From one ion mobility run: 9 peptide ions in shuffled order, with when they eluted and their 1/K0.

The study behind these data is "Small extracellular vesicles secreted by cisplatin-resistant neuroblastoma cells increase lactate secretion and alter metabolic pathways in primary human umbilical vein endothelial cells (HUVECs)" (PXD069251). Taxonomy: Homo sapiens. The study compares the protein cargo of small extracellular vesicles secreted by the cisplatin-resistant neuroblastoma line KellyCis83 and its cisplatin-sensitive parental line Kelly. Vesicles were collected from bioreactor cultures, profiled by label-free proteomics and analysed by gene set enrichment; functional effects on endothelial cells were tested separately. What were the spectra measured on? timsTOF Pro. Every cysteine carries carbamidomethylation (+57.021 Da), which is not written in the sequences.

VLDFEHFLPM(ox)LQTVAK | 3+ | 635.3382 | 50.2 min | 0.878
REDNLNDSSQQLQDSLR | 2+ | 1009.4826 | 22.8 min | 1.123
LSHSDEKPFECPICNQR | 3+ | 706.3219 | 17.0 min | 0.833
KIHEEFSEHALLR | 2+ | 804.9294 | 18.0 min | 1.046
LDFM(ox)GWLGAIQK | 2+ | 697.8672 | 48.1 min | 0.969
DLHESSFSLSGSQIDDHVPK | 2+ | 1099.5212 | 29.5 min | 1.303
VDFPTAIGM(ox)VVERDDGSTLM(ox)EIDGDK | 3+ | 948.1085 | 46.7 min | 0.968
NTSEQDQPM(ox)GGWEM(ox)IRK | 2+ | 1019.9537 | 17.5 min | 1.117
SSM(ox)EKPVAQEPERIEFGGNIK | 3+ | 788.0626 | 22.3 min | 0.964